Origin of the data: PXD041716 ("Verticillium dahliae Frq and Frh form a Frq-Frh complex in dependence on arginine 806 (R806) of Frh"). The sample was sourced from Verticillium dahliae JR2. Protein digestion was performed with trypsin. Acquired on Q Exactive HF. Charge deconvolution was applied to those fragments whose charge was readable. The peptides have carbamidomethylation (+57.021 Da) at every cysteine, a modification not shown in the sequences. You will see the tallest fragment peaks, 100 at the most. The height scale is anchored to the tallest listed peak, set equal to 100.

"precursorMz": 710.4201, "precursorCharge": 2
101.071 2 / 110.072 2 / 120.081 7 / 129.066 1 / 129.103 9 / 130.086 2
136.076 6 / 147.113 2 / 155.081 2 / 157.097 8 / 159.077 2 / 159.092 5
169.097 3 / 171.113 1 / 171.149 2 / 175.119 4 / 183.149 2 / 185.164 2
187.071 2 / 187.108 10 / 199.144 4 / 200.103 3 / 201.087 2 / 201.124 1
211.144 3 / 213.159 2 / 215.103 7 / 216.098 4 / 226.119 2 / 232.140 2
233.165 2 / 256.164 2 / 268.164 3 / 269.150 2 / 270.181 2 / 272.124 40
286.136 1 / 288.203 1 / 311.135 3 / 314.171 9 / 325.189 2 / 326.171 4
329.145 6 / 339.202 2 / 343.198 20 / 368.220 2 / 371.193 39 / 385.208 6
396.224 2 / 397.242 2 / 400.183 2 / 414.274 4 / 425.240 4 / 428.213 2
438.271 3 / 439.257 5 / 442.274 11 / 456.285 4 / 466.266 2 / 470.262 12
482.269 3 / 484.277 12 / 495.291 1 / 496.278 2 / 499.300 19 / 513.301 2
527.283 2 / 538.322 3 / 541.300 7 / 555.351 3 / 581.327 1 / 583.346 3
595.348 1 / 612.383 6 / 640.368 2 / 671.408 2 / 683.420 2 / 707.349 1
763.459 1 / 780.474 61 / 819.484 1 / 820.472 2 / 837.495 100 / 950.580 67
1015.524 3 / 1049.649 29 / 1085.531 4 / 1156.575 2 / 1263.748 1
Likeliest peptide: GVDVVLGPAIGPLGR, 0.99
Molecular formula: C64H110N18O18; Monoisotopic mass: 1418.8245 Da; Error: +0.8 ppm; Explained intensity: 77%; Cleavages seen: 12 of 14; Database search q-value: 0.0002; Precursor neutral mass: 1418.826 Da; Residues whose order the peaks leave open: G1-V2, P12-L13
Peaks accounted for:
175.119	y1 +R
232.140	y2 +G
442.274	y4 +PL
499.300	y5 +G
612.383	y6 +I
683.420	y7 +A
780.474	y8 +P
837.495	y9 +G
950.580	y10 +L
1049.649	y11 +V
1263.748	y13 +DV
157.097	b2 +GV
272.124	b3 +D
371.193	b4 +V
470.262	b5 +V
583.346	b6 +L
640.368	b7 +G
482.269	y5-NH3
820.472	y9-NH3
129.103	a2
343.198	a4
555.351	a6
155.081	int. GP
169.097	int. PA
171.113	int. LG
171.149	int. VV-CO
183.149	int. PL-CO
185.164	int. VL-CO
187.108	int. VD-CO
199.144	int. VV
211.144	int. PL
213.159	int. VL
215.103	int. VD
226.119	int. GPA
268.164	int. LGP
270.181	int. VLG
314.171	int. VDV
325.189	int. GPLG
339.202	int. LGPA